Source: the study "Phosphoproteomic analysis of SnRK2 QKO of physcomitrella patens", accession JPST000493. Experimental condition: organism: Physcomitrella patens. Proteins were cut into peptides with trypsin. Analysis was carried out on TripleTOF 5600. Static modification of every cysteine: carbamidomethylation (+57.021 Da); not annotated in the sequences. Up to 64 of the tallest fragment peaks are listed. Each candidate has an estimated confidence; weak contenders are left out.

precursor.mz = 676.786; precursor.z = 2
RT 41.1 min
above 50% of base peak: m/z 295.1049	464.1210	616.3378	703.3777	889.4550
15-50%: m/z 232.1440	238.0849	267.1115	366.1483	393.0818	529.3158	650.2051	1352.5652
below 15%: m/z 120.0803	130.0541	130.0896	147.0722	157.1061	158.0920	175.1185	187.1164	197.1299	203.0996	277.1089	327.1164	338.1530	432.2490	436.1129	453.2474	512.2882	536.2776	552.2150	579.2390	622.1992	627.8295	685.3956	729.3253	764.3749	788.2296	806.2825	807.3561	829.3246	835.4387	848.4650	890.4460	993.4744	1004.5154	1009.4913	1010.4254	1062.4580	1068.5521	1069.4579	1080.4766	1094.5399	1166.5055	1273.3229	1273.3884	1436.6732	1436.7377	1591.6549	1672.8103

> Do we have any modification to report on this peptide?
Yes, record cyclisation to pyroglutamate on the N-terminus and phosphorylation on S3.

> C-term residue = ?
Arginine, symbol R.

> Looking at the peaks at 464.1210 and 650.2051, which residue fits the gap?
Peak-to-peak difference 186.0841; matches tryptophan (W), residue mass 186.0793.

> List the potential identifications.
(pyro)-QGS(ph)GAWSSPSLGR
Match confidence: confident, 99%

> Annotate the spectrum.
m/z 158.0920: y1-NH3
m/z 175.1185: y1
m/z 232.1440: y2
m/z 238.0849: b3-H3PO4
m/z 295.1049: b4-H3PO4
m/z 393.0818: b4
m/z 432.2490: y4
m/z 464.1210: b5
m/z 512.2882: y5-NH3
m/z 529.3158: y5
m/z 552.2150: b6-H3PO4
m/z 616.3378: y6
m/z 650.2051: b6
m/z 703.3777: y7
m/z 889.4550: y8
m/z 1080.4766: b12-H3PO4
m/z 1166.5055: y11-H2O
m/z 1352.5652: precursor

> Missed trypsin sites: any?
None were missed.